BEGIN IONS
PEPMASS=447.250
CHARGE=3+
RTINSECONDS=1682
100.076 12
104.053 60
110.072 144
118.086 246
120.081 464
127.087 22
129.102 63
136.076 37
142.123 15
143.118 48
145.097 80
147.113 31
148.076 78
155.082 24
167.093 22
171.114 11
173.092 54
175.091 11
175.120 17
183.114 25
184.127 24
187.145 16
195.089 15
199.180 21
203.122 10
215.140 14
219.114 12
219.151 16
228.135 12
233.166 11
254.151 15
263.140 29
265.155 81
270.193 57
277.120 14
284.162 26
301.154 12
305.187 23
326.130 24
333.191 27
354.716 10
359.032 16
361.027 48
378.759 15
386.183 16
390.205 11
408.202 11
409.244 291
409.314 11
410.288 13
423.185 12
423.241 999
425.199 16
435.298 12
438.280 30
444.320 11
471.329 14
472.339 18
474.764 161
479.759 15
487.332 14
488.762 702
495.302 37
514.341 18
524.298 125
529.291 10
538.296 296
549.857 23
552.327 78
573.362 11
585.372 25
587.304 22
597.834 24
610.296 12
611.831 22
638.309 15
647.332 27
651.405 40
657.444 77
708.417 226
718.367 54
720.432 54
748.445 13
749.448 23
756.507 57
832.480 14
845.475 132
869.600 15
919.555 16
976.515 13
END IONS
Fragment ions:
ion	m/z
y1 +V	118.086
y2 +F	265.155
b2 +RL	270.193
b3++ +P	184.127
b4 +A	438.280
b5 +G	495.302
b6 +G	552.327
b8 +VG	708.417
b8++	354.716
b9 +H	845.475
b9++	423.241
b10 +M	976.515
b10++	488.762
b11++ +V	538.296
b12++ +F	611.831
y1-H2O	100.076
b2-NH3++	127.087
b3-H2O++	175.120
b10-H2O++	479.759
b11-H2O++	529.291
a4	410.288
int GH-CO	167.093
int GH	195.089
int GHM	326.130
int VGHM	425.199
M immonium	104.053
H immonium	110.072
F immonium	120.081
Sequence: RLPAGGVGHMVFV
P(correct): 99%
Next best: n/a
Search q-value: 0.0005
Organism: Methanococcus maripaludis
Neutral mass: 1338.728 Da
Residues whose order the peaks leave open: R1-L2, V7-G8

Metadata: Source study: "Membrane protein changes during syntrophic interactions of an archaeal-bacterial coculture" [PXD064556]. Organisms in this study: Nitratidesulfovibrio vulgaris str. Hildenborough and Methanococcus maripaludis S2. Experimental condition: treatment: monoculture; material: whole cells; medium: CCMA medium, anaerobic, 37 °C; time: stationary phase. Cleaved with trypsin. Instrument used: Orbitrap Exploris 480. Fragmentation used: HCD.